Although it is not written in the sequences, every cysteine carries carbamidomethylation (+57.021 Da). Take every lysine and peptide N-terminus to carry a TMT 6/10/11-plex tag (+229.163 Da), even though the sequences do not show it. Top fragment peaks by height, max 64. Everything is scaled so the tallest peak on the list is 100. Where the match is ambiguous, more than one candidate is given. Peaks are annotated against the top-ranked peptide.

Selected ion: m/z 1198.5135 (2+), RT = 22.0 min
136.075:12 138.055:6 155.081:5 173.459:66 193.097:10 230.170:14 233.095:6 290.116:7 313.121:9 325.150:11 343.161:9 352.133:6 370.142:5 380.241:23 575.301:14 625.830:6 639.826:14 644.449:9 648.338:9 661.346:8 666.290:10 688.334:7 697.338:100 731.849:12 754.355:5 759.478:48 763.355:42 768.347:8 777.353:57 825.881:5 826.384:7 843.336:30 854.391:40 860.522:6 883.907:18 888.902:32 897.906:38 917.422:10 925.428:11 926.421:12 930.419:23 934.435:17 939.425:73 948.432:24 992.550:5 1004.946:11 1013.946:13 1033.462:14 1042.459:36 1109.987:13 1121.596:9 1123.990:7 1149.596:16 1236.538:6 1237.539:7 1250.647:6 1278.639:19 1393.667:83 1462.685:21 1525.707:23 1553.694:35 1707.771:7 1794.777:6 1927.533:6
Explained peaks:
m/z 313.12: y_2 +YM
m/z 370.14: y_3 +G
m/z 843.34: y_8
m/z 644.45: b_2 +GK
m/z 759.48: b_3 +D
m/z 860.52: b_4 +T
m/z 1149.60: b_6 +CE
m/z 1278.64: b_7 +E
m/z 1393.67: b_8 +D
m/z 697.34: b_8++
m/z 1553.69: b_9 +C
m/z 777.35: b_9++
m/z 825.88: b_10++ +P
m/z 1707.77: b_11 +G
m/z 854.39: b_11++
m/z 897.91: b_12++ +S
m/z 948.43: b_13++ +T
m/z 1013.95: b_14++ +M
m/z 1042.46: b_15++ +G
m/z 1123.99: b_16++ +Y
m/z 352.13: y_3-H2O
m/z 688.33: b_8-H2O++
m/z 768.35: b_9-H2O++
m/z 888.90: b_12-H2O++
m/z 939.43: b_13-H2O++
m/z 1004.95: b_14-H2O++
m/z 1033.46: b_15-H2O++
m/z 1121.60: a_6
m/z 1250.65: a_7
m/z 1525.71: a_9
m/z 155.08: int PG
m/z 233.10: int TM
m/z 290.12: int TMG
m/z 343.16: int PGST
m/z 136.08: Y immonium
m/z 230.17: intact tag
m/z 826.38: b_10++ isotope
First choice: GKDTCEEDCPGSTMGYM
Est. probability: 0.99
Theoretical neutral mass: 2395.0206 Da
Intensity explained: 68%
Bonds covered: 14 of 16
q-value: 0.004
Source protein: A-kinase anchor protein 4 (AKAP4, Q5JQC9)
Position in protein: 562-578
Cleavage: one end was not made by the enzyme

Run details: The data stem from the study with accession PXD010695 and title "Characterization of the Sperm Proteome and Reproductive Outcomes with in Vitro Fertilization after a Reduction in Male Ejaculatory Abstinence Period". Sampled organism(s): Homo sapiens. Experimental condition: material: sperm from semen; clinical group: normal. Proteolytic enzyme: trypsin. Fragment spectra were generated by HCD and measured on Orbitrap Fusion.